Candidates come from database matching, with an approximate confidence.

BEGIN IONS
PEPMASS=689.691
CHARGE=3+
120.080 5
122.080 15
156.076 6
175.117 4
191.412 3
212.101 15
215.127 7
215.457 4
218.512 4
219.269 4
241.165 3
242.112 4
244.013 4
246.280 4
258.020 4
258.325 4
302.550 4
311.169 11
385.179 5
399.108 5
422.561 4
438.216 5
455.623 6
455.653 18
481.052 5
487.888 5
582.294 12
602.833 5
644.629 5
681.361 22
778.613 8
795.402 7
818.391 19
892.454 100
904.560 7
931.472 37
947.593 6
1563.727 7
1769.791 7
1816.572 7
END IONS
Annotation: 120.080 Imm-F, 156.076 y1, 212.101 PN internal, 311.169 PNV internal, 438.216 y8-NH3++, 582.294 y5, 681.361 y6, 795.402 y7, 818.391 b7, 892.454 y8, 931.472 b8
Putative peptide: LGEIEEFILMPNVANLQH, good, 90%
Formula: C93H147N23O28S | Monoisotopic mass: 2066.0507 Da | Backbone bonds with an ion: 7 of 17 | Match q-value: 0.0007 | Neutral mass: 2066.051 Da | Specificity: one end was not made by the enzyme | Order not shown by the fragments: L1-F7, L9-M10, A14-Q17

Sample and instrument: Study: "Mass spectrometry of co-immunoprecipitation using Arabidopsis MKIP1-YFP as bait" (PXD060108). The sample analysed here came from Arabidopsis thaliana. Sample conditions: strain: Col-0; extract: anti-YFP co-immunoprecipitate. Protein cleavage by trypsin. Which instrument? Q Exactive. These are deconvoluted peaks, so an ion of higher charge, the precursor included, can appear at its 1+ m/z.